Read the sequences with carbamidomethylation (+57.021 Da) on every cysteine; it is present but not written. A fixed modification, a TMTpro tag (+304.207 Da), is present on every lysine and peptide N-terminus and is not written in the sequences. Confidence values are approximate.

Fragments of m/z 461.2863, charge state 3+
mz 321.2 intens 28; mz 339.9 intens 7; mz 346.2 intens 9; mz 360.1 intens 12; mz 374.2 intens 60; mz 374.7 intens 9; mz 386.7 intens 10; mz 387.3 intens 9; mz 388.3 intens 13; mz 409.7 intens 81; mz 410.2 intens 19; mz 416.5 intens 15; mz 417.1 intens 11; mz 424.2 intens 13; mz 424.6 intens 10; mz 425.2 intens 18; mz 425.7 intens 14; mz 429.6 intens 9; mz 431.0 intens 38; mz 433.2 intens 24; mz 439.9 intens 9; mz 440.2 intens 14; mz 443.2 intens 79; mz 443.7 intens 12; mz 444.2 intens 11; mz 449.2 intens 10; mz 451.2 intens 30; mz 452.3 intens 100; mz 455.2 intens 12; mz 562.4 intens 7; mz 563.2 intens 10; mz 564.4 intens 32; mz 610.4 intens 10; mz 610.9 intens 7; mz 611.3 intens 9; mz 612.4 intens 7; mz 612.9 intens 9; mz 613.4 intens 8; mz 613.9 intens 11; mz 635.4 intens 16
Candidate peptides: {"FSAHALK": "95%"}
Precursor mass error: -0.3 ppm | Share of listed intensity explained: 43% | Protein match: CobQ/CobB/MinD/ParA nucleotide binding domain-containing protein (KY5_5862c, A0A291QGF3) | Position in protein: 229-235 | Protein's organism: Streptomyces formicae | Neutral mass: 1380.837 Da | Order not shown by the fragments: S2-A3
Fragment matches:
  451.2 y1
  564.4 y2
  635.4 y3
  386.7 y4++
  452.3 b1
  610.4 b3
  374.2 b4++
  409.7 b5++
  424.2 a1

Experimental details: The sample derives from Streptomyces formicae. Sample conditions: material: whole-cell biomass; medium: SFM agar; time: 5 days growth. Digested with trypsin. Fragmentation by CID; spectra measured on Orbitrap Eclipse. Low-resolution MS/MS; allow 0.5 m/z on fragment masses.